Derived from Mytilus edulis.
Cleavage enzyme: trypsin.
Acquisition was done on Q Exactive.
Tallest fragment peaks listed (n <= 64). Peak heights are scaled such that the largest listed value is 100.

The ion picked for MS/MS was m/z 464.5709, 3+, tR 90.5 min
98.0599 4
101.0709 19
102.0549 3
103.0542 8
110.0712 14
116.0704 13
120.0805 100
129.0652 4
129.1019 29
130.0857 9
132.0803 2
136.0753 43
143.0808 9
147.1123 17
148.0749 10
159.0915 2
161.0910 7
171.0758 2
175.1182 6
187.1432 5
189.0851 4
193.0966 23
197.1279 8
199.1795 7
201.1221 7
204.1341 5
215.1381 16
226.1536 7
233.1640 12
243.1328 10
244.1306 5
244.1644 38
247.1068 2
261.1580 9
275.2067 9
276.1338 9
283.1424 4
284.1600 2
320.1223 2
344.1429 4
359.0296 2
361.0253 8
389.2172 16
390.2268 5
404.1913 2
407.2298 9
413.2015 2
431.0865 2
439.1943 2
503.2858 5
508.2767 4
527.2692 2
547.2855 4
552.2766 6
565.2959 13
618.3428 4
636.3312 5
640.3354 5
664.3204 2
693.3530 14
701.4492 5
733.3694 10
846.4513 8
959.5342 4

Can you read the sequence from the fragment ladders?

The precursor at m/z 464.5709, charge 3+, has a neutral mass of 1390.691 Da.

The y-ion series, read from the C-terminus, with a start of 19.018 (water plus a proton):
y1 147.1123: +128.0945 = K
y2 244.1644: +97.0521 = P
y3 407.2298: +163.0654 = Y
y4 508.2767: +101.0469 = T
y5 565.2959: +57.0192 = G
y6 636.3312: +71.0353 = A
y7 693.3530: +57.0218 = G
How far from the last y ion to MH+? 698.35 = a gap, not read here

From a start of one proton (1.007), the b ions read from the N-terminal end:
b2 261.1580: +260.1507 = possibly F + L/I
b3 389.2172: +128.0592 = Q
b4 552.2766: +163.0594 = Y

The complement of y 693.3530 lies 147.08 from b 552.2766: F

Sequence with mass gaps: {260.1507}QYFGAGTYPK.

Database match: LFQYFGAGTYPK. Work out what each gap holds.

LF weighs 260.152, for the gap of 260.1507.
Calculated mass 1390.692 Da; observed 1390.691 Da.

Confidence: 99%
What each peak is:
- 120.0805: immonium F
- 136.0753: immonium Y
- 244.1644: y2
- 129.1019: y1-H2O
- 101.0709: immonium Q
- 147.1123: y1
- 389.2172: b3
- 693.3530: y7
- 565.2959: y5
- 233.1640: a2
- 130.0857: y1-NH3
- 261.1580: b2
- 407.2298: y3
- 276.1338: int(FQ)
- 226.1536: y2-H2O
- 552.2766: b4
- 636.3312: y6
- 547.2855: y5-H2O
- 508.2767: y4
- 129.0652: int(GA)
- 439.1943: int(FQY)